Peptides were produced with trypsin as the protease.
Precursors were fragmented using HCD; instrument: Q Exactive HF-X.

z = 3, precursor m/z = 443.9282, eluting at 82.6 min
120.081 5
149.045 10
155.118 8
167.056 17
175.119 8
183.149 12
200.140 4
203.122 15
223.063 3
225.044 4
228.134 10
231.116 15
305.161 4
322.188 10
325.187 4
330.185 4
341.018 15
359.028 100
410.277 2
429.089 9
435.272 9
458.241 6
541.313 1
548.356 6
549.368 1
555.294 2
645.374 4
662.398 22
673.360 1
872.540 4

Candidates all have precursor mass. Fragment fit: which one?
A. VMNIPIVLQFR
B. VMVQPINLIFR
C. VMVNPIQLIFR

B, i.e. VMVQPINLIFR. Series b and y, matched ions: 7 for A, 10 for B and 6 for C.

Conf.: 99%
Assigned peaks:
| m/z | ion |
|---|---|
| 175.119 | y1 |
| 322.188 | y2 |
| 435.272 | y3 |
| 548.356 | y4 |
| 662.398 | y5 |
| 872.540 | y7 |
| 231.116 | b2 |
| 330.185 | b3 |
| 458.241 | b4 |
| 555.294 | b5 |
| 305.161 | y2-NH3 |
| 645.374 | y5-NH3 |
| 203.122 | a2 |
| 325.187 | internal-VQP |
| 120.081 | Imm-F |